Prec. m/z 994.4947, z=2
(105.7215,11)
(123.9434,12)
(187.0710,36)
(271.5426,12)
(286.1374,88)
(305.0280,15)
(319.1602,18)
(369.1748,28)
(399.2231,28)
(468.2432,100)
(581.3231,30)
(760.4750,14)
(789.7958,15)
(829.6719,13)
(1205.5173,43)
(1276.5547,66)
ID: DAVISLLADTNADQIEGDK
Conf.: 0.90
Alternative assignments: none in contention
Mods: none | Precursor mass error: +0.1 ppm | Intensity explained: 77% | Cleavages seen: 6 of 18 | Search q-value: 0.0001 | Precursor neutral mass: 1986.975 Da | Order taken from the database: D1-A2, S5-L7, D9-E16, G17-K19
Interpreted peaks: 187.0710 is b2, 286.1374 is b3, 319.1602 is y3, 399.2231 is b4, 468.2432 is b5-18, 581.3231 is b6-18, 1205.5173 is y11, 1276.5547 is y12

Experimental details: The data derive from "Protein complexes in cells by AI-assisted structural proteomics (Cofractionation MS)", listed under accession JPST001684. The sample is from Bacillus subtilis subsp. subtilis str. 168. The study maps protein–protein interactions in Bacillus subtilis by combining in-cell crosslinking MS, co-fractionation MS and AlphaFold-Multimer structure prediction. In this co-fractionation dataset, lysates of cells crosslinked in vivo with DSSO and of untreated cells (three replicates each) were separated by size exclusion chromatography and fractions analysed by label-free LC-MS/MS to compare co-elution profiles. Conditions of this sample: strain: 168. Enzymatic digestion was performed using trypsin. Which instrument? Q Exactive.